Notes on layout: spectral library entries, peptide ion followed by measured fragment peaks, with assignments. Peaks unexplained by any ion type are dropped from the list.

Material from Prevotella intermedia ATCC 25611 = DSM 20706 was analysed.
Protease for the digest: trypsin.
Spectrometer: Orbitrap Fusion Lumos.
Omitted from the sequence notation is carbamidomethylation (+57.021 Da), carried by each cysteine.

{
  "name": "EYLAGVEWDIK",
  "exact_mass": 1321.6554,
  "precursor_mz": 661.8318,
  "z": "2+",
  "ions": [[917.473,100,"y8"],[265.118,90,"a2"],[846.436,88,"y7"],[293.113,69,"b2"],[1030.557,50,"y9"],[388.187,34,"b3-H2O"],[690.347,31,"y5"],[561.304,30,"y4"],[147.113,28,"y1"],[260.197,24,"y2"],[136.076,19,"immonium Y"],[789.415,17,"y6"],[129.102,15,"y1-H2O"],[130.086,15,"y1-NH3"],[242.150,13,"int LAG"],[375.224,13,"y3"],[459.225,12,"b4-H2O"],[275.103,12,"b2-H2O"],[431.155,12,"int EWD"],[516.245,11,"b5-H2O"],[406.197,11,"b3"],[228.135,10,"int AGV"]]
}
How sure: confident

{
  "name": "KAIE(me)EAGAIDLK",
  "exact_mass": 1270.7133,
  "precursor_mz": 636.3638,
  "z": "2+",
  "ions": [[129.102,100,"y1-H2O"],[260.197,81,"y2"],[1012.531,75,"b10"],[959.505,64,"y9"],[1072.589,51,"y10"],[1143.626,47,"y11"],[147.113,43,"y1"],[816.446,39,"y8"],[687.404,34,"y7"],[784.420,32,"b8"],[375.224,25,"y3"],[616.367,24,"y6"],[313.224,20,"b3"],[200.139,18,"b2"],[897.505,15,"b9"],[1125.614,14,"b11"],[130.086,13,"y1-NH3"],[295.213,13,"b3-H2O"],[627.853,13,"p-NH3++"],[488.308,12,"y4"],[656.362,12,"b6"],[182.129,10,"b2-H2O"],[101.107,9,"a1"],[242.186,9,"y2-H2O"],[627.360,9,"p-H2O++"],[585.327,8,"b5"],[285.229,8,"a3"],[456.283,8,"b4"],[183.113,8,"b2-NH3"],[229.155,8,"int IE(me)-CO"],[713.384,7,"b7"],[257.150,7,"int IE(me)"],[798.435,7,"y8-H2O"],[229.118,6,"int ID"],[386.193,5,"int IE(me)E"],[559.345,5,"y5"],[296.197,5,"b3-NH3"],[357.177,5,"int GAID"],[756.427,5,"a8"],[994.524,5,"b10-H2O"],[557.330,4,"a5"],[995.507,4,"b10-NH3"],[941.495,4,"y9-H2O"],[457.231,4,"int AIE(me)E"],[344.146,4,"int E(me)EA"],[1097.620,3,"a11"],[328.187,3,"int AIE(me)"],[428.288,3,"a4"],[273.109,3,"int E(me)E"]]
}
How sure: probable